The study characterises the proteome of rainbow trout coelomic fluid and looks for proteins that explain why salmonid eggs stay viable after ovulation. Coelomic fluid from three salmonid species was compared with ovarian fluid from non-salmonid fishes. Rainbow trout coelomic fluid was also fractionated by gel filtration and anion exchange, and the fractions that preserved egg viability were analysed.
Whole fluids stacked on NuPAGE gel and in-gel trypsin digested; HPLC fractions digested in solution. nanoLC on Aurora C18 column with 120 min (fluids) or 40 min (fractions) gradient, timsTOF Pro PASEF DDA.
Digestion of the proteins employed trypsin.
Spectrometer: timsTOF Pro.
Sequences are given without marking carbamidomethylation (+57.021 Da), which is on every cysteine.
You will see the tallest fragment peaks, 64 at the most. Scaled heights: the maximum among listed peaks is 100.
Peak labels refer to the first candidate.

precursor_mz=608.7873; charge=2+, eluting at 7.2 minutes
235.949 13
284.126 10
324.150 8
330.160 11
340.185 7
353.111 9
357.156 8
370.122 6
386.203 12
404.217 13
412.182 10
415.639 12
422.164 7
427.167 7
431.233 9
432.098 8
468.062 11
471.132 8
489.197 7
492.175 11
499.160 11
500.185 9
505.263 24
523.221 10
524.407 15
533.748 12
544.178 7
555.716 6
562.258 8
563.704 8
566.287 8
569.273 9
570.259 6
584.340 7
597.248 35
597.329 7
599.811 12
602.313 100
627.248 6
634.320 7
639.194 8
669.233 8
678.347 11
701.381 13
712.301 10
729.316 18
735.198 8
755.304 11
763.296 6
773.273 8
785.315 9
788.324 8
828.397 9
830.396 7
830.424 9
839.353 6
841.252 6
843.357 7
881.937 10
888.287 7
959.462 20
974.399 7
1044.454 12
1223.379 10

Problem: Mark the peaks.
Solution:
y3 +QEK	404.217
y4 +T	505.263
y5 +P	602.313
y6 +V	701.381
y7 +E	830.424
y8 +E	959.462
b6	712.301
y3-H2O	386.203
b3-NH3	370.122
b4-NH3	499.160
b5-H2O	597.248

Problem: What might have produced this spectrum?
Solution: QEEEVPTQEK
How sure: near certain, 99%